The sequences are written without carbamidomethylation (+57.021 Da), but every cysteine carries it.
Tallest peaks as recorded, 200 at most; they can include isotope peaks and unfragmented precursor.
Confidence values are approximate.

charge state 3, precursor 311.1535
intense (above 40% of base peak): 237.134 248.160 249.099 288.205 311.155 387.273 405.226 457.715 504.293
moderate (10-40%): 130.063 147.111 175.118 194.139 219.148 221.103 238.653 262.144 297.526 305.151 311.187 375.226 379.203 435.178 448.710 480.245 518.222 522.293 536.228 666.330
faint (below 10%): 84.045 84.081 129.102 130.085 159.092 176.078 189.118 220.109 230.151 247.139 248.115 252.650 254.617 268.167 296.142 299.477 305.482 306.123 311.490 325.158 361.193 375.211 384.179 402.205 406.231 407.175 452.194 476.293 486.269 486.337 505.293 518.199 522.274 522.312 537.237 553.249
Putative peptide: QHWTMTK, probability 99%
PTMs: none | Theoretical neutral mass: 930.4382 Da | Intensity explained: 31% | Protein match: Transcription intermediary factor 1-beta (TRIM28, Q13263) | Location: 331-337 | Protein's organism: Homo sapiens | Observed mass: 930.439 Da
Fragment assignments: Imm-Q-NH3 = 84.045; Imm-K-NH3 = 84.081; y1-H2O = 129.102; y1-NH3 = 130.085; y1 = 147.111; Imm-W = 159.092; y2-H2O = 230.151; b2-H2O = 248.115; y2 = 248.160; b2-NH3 = 249.099; precursor-H2O^3+ = 305.151; precursor-H2O^3+ M+1 = 305.482; precursor^3+ = 311.155; precursor^3+ M+1 = 311.490; y5-NH3^2+ = 325.158; y3-H2O = 361.193; y3 = 379.203; y6^2+ = 402.205; b3-NH3 = 435.178; b3 = 452.194; y4 = 480.245; b4-NH3 = 536.228; b4 = 553.249; y5 = 666.330

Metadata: This sample is of Homo sapiens origin. Sample conditions: material: induced pluripotent stem cells; strain: 32R1-P32. Enzymatic digestion was performed using trypsin. The mass spectrometer was TripleTOF 5600.